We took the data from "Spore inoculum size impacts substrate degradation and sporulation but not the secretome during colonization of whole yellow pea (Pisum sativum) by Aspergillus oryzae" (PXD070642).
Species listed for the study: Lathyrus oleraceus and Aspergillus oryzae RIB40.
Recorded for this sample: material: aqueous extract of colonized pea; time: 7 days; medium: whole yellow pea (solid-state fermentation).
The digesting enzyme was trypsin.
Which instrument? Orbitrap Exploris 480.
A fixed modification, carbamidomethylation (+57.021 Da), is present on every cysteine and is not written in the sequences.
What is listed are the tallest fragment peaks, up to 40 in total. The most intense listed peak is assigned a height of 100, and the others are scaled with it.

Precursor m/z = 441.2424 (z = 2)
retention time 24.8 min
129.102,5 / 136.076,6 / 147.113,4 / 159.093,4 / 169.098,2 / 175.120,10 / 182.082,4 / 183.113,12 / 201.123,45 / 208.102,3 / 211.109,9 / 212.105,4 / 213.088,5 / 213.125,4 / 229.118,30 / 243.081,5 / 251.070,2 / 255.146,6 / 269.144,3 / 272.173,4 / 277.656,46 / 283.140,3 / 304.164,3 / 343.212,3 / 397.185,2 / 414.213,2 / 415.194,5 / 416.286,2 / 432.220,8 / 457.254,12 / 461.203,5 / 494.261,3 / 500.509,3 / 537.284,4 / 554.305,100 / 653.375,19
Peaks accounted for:
175.120,y1
272.173,y2
343.212,y3
457.254,y4
554.305,y5
277.656,y5 2+
653.375,y6
229.118,b2
255.146,y2-NH3
537.284,y5-NH3
269.144,y5-NH3 2+
211.109,b2-H2O
201.123,a2
169.098,int AP
212.105,int PN
283.140,int PNA
Best match: EVVPNAPR
Posterior probability: 0.90
Other possibilities: none in contention
Precursor mass error: -7.3 ppm
Share of listed intensity explained: 78%
Cleavages seen: 6 of 7
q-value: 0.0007
Species: Aspergillus oryzae